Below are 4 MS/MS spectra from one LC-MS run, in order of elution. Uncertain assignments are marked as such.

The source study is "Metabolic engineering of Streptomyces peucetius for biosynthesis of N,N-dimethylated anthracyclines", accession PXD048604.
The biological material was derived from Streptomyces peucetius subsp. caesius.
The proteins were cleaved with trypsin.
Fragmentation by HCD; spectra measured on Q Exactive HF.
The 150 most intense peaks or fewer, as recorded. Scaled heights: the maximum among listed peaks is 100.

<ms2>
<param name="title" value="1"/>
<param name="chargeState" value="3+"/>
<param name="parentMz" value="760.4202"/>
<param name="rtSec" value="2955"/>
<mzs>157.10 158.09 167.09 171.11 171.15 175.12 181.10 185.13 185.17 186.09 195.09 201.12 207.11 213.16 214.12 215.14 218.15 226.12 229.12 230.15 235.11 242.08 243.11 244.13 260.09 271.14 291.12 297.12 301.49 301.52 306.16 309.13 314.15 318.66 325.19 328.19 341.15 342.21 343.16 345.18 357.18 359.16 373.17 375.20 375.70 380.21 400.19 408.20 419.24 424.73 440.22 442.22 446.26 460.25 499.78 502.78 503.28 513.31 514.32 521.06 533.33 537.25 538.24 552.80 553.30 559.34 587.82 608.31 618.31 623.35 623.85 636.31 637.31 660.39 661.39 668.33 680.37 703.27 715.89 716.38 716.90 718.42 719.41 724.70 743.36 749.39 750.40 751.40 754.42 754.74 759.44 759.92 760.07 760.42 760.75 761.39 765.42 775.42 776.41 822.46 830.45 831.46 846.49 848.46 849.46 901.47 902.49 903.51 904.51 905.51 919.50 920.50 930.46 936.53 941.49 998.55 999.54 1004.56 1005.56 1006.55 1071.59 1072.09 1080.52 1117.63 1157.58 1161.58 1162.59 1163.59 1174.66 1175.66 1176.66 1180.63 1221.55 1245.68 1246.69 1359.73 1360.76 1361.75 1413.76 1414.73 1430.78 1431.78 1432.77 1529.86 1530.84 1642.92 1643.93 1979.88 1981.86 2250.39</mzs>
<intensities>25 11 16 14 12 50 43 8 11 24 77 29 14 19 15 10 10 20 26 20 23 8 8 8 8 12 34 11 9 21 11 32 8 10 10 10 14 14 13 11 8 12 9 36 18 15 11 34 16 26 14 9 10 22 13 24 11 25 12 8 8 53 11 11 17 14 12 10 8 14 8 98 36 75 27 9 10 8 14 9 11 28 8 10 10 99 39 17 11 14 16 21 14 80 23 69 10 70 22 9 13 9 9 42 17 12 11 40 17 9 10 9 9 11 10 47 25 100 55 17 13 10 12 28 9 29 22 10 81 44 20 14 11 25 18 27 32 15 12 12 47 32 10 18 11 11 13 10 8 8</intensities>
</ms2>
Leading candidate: HGNVEVLVANAGITKDQLLMR selected as M+1
Conf.: 0.99
Molecular formula: C98H168N30O30S
Fragment annotation: 158.09 y1-NH3; 167.09 a2; 171.11 internal VA; 175.12 y1; 185.17 internal VL-CO; 186.09 internal AN; 195.09 b2; 201.12 internal VE-CO; 213.16 internal VL; 214.12 internal NV; 215.14 internal IT; 229.12 internal VE; 230.15 internal TK; 243.11 internal NAG; 244.13 internal KD; 271.14 internal GNV; 291.12 b3-H2O; 306.16 y2; 309.13 b3; 314.15 internal ANAG; 318.66 b6^2; 328.19 internal VEV; 343.16 internal NVE; 345.18 internal TKD; 357.18 internal DQL; 375.20 b7^2; 375.70 b7^2 13C; 380.21 a4; 408.20 b4; 419.24 y3; 424.73 b8^2; 460.25 b9^2; 502.78 y8^2; 503.28 y8^2 13C; 514.32 y4-H2O; 537.25 b5; 552.80 b11^2; 553.30 b11^2 13C; 587.82 y10^2; 608.31 a6; 618.31 b6-H2O; 623.35 y11^2; 623.85 y11^2 13C; 636.31 b6; 637.31 b6 13C; 660.39 y5; 661.39 y5 13C; 680.37 y12^2; 715.89 y13^2; 749.39 b7; 750.40 b7 13C; 751.40 b7 13C2; 754.42 precursor-NH3^3; 765.42 y14^2; 775.42 y6; 830.45 b8-H2O; 831.46 b8-H2O 13C; 848.46 b8; 849.46 b8 13C; 901.47 b9-H2O; 903.51 y7; 904.51 y7 13C; 905.51 y7 13C2; 919.50 b9; 1004.56 y8; 1005.56 y8 13C; 1006.55 y8 13C2; 1117.63 y9; 1161.58 b12; 1162.59 b12 13C; 1163.59 b12 13C2; 1174.66 y10; 1175.66 y10 13C; 1176.66 y10 13C2; 1245.68 y11; 1246.69 y11 13C; 1359.73 y12; 1413.76 y13-NH3; 1430.78 y13; 1431.78 y13 13C; 1529.86 y14; 1642.92 y15; 1643.93 y15 13C

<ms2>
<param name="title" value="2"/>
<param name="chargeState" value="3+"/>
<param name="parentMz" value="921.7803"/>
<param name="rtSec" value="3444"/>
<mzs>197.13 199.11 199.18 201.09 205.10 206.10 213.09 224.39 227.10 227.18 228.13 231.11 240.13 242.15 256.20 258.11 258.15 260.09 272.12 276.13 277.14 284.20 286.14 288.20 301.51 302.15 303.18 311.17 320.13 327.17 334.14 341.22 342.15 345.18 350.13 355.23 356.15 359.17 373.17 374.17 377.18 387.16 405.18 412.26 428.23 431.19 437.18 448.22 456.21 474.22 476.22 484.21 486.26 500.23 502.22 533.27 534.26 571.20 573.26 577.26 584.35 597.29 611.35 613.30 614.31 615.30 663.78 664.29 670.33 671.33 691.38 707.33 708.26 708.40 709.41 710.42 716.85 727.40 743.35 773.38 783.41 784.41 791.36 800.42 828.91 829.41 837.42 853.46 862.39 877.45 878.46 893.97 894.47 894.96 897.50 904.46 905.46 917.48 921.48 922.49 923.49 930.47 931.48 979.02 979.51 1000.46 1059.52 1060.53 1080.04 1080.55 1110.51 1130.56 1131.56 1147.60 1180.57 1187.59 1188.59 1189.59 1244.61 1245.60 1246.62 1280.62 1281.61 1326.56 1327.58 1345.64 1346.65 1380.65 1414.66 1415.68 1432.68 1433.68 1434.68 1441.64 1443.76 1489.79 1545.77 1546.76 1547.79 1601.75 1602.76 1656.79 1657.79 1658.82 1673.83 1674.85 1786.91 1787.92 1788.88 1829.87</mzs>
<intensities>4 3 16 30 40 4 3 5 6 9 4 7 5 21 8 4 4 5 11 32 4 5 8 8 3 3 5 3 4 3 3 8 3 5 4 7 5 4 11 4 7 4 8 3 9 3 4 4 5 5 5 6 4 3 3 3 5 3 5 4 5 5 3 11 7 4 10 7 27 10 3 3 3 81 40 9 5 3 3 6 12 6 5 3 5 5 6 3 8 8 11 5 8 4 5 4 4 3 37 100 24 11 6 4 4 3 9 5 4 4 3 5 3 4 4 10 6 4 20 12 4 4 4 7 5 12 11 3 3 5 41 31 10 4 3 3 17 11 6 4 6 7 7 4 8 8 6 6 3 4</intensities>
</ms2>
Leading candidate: GFAEAESDGIIQISTGGAEFLGGQH[+57.0215]SK
Conf.: 0.65
Next best: GFAEAESDGIIQISTGGAEFLGGQHSK[+57.0215] (0.05)
Fragment annotation (best match): 205.10 b2; 206.10 b2 13C; 228.13 internal LGG; 258.11 internal GAE; 260.09 internal SDG; 272.12 internal AEA; 276.13 b3; 277.14 b3 13C; 284.20 internal GII; 286.14 internal DGI; 355.23 internal IIQ; 373.17 internal SDGI; 374.17 internal SDGI 13C; 377.18 a4; 387.16 b4-H2O; 405.18 b4; 412.26 internal GIIQ; 428.23 y3; 448.22 a5; 476.22 b5; 613.30 y5; 670.33 y6; 671.33 y6 13C; 716.85 y14^2; 773.38 y15^2; 783.41 y7; 784.41 y7 13C; 828.91 y16-NH3^2; 829.41 y16-NH3^2 13C; 837.42 y16^2; 893.97 y17^2; 894.47 y17^2 13C; 930.47 y8; 931.48 y8 13C; 979.02 y19^2; 1059.52 y9; 1060.53 y9 13C; 1080.04 y21^2; 1130.56 y10; 1131.56 y10 13C; 1187.59 y11; 1188.59 y11 13C; 1189.59 y11 13C2; 1244.61 y12; 1345.64 y13; 1346.65 y13 13C; 1414.66 y14-H2O; 1415.68 y14-NH3; 1432.68 y14; 1433.68 y14 13C; 1434.68 y14 13C2; 1545.77 y15; 1656.79 y16-NH3; 1657.79 y16-NH3 13C; 1673.83 y16; 1674.85 y16 13C; 1786.91 y17; 1787.92 y17 13C

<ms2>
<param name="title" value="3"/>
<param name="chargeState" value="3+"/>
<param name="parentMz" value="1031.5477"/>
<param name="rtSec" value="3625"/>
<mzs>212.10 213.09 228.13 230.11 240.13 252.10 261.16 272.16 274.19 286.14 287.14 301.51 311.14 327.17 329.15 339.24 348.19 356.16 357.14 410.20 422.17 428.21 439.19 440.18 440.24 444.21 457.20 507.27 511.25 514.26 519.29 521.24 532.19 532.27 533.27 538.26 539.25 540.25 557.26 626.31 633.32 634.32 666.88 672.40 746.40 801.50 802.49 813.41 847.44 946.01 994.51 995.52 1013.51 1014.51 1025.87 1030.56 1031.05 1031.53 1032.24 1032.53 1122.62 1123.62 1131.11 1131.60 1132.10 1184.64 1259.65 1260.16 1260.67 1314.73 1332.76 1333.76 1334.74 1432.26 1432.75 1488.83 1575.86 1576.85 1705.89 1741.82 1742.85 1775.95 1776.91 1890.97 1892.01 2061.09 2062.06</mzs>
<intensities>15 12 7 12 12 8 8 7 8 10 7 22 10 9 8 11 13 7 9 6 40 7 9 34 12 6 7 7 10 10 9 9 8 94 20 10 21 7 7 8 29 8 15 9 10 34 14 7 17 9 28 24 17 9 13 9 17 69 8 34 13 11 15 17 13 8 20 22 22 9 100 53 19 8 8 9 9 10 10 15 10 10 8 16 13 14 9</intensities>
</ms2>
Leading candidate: QTGSTVGSITVAVDAESGVPLKFTLTPSSGGK selected as M+1
Conf.: 0.99
Molecular formula: C134H223N35O48
Fragment annotation: 212.10 b2-H2O; 213.09 b2-NH3; 230.11 b2; 261.16 y3; 272.16 internal TVA; 286.14 internal AVD; 287.14 b3; 329.15 internal PSSG; 339.24 internal PLK; 348.19 y4; 356.16 b4-H2O; 357.14 b4-NH3; 457.20 b5-H2O; 514.26 y6-H2O; 532.27 y6; 533.27 y6 13C; 557.26 b6-NH3; 633.32 y7; 634.32 y7 13C; 666.88 y13^2; 746.40 y8; 813.41 b9-H2O; 847.44 y9; 946.01 y19^2; 994.51 y10; 995.52 y10 13C; 1013.51 b11-H2O; 1014.51 b11-H2O 13C; 1122.62 y11; 1123.62 y11 13C; 1131.11 y23^2; 1131.60 y23^2 13C; 1132.10 y23^2 13C2; 1259.65 y26^2; 1260.16 y26^2 13C; 1260.67 y26^2 13C2; 1314.73 y13-H2O; 1332.76 y13; 1333.76 y13 13C; 1488.83 y15; 1575.86 y16; 1742.85 b19-NH3; 1775.95 y18; 1890.97 y19; 2061.09 y21

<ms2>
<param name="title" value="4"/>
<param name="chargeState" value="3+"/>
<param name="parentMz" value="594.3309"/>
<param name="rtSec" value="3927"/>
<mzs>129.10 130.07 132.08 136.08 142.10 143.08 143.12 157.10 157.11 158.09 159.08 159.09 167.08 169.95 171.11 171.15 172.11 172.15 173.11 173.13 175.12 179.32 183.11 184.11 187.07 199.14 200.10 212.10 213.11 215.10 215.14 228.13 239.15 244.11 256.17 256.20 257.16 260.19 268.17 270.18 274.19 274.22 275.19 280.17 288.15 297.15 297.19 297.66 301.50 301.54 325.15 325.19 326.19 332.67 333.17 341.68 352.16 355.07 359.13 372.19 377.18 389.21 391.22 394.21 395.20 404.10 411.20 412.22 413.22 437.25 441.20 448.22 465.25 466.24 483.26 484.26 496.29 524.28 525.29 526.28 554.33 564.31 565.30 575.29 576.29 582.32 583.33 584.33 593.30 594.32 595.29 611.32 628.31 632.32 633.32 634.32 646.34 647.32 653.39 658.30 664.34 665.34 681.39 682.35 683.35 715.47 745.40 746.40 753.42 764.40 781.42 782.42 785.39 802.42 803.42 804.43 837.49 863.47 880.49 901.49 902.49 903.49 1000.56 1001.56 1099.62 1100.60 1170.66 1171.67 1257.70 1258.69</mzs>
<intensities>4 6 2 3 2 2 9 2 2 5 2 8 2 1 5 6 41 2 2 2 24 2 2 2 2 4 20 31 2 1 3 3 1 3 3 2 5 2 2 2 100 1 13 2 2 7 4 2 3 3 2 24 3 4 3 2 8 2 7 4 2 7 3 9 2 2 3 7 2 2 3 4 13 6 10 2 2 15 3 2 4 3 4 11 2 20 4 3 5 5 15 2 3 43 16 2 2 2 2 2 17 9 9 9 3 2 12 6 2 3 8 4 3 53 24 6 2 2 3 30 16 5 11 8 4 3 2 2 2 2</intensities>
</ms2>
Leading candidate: [+57.0215]-AAPNLSAVVVGLGWDVR
Conf.: 0.70
Fragment annotation: 129.10 internal VG-CO; 143.12 internal AV-CO; 157.10 internal VG; 157.11 y1-H2O; 158.09 y1-NH3; 159.08 internal SA; 159.09 W immonium; 171.11 internal AV; 171.15 internal VV-CO; 172.11 a2; 172.15 internal VV-CO 13C; 173.11 a2 13C; 175.12 y1; 184.11 internal PN-CO; 199.14 internal VV; 200.10 b2; 212.10 internal PN; 213.11 internal PN 13C; 215.10 internal DV; 228.13 internal NL; 244.11 internal GW; 256.17 internal VVG; 257.16 y2-NH3; 270.18 internal AVV; 274.19 y2; 275.19 y2 13C; 288.15 y4^2; 297.15 b3; 325.19 internal PNL; 326.19 internal PNL 13C; 359.13 internal GWD; 372.19 y3-NH3; 389.21 y3; 411.20 b4; 412.22 internal PNLS; 413.22 internal PNLS 13C; 483.26 internal PNLSA; 484.26 internal PNLSA 13C; 496.29 a5; 524.28 b5; 525.29 b5 13C; 575.29 y4; 582.32 internal PNLSAV; 583.33 internal PNLSAV 13C; 584.33 internal PNLSAV 13C2; 611.32 b6; 632.32 y5; 633.32 y5 13C; 664.34 b7-H2O; 665.34 b7-NH3; 682.35 b7; 683.35 b7 13C; 745.40 y6; 746.40 y6 13C; 753.42 a8; 764.40 b8-NH3; 781.42 b8; 782.42 b8 13C; 785.39 y7-NH3; 802.42 y7; 803.42 y7 13C; 804.43 y7 13C2; 863.47 b9-NH3; 880.49 b9; 901.49 y8; 902.49 y8 13C; 903.49 y8 13C2; 1000.56 y9; 1001.56 y9 13C; 1099.62 y10; 1170.66 y11; 1171.67 y11 13C; 1257.70 y12